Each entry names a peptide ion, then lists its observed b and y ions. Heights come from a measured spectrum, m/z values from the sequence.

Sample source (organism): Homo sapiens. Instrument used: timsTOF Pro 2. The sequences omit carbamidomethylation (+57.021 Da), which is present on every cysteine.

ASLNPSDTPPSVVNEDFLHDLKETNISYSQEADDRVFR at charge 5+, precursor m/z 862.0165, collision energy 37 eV
peak 1570.750 0.11 y(26)²⁺
peak 1212.083 0.42 y(20)²⁺
peak 1143.553 0.32 y(19)²⁺
peak 786.363 0.23 b(8)
peak 611.794 1.00 y(10)²⁺
peak 570.288 0.53 b(6)
peak 483.256 0.32 b(5)
peak 386.203 0.63 b(4)
peak 346.696 0.32 y(5)²⁺

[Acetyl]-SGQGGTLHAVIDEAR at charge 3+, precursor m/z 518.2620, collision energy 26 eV
peak 712.368 0.85 y(14)²⁺
peak 702.378 0.57 y(6)
peak 689.833 0.92 b(14)²⁺
peak 683.857 0.33 y(13)²⁺
peak 654.315 1.00 b(13)²⁺
peak 619.828 0.49 y(12)²⁺
peak 591.317 0.59 y(11)²⁺
peak 562.807 0.37 y(10)²⁺

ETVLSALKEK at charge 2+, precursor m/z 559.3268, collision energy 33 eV
peak 887.556 0.15 y(8)
peak 788.488 0.15 y(7)
peak 675.404 0.89 y(6)
peak 517.334 0.56 y(4)
peak 443.250 0.15 b(4)
peak 404.250 1.00 y(3)
peak 330.166 0.53 b(3)

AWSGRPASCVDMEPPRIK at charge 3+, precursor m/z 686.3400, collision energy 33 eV
peak 1318.567 0.19 b(12)
peak 1244.613 0.44 y(10)
peak 1187.526 0.23 b(11)
peak 1084.582 0.23 y(9)
peak 1072.499 0.38 b(10)
peak 993.488 0.19 y(17)²⁺
peak 985.514 0.48 y(8)
peak 973.431 0.09 b(9)
peak 900.448 0.73 y(16)²⁺
peak 899.412 0.25 b(16)²⁺
peak 870.487 0.31 y(7)
peak 856.932 0.43 y(15)²⁺
peak 813.400 0.08 b(8)
peak 750.371 0.19 y(13)²⁺
peak 739.446 0.28 y(6)
peak 655.331 0.52 b(6)
peak 610.404 1.00 y(5)
peak 594.267 0.19 b(11)²⁺
peak 558.278 0.10 b(5)
peak 513.351 0.50 y(4)
peak 493.260 0.08 y(8)²⁺
peak 487.219 0.23 b(9)²⁺
peak 435.747 0.30 y(7)²⁺
peak 416.298 0.33 y(3)
peak 370.227 0.30 y(6)²⁺
peak 345.156 0.47 b(3)
peak 305.705 0.46 y(5)²⁺
peak 260.197 0.53 y(2)
peak 258.124 0.54 b(2)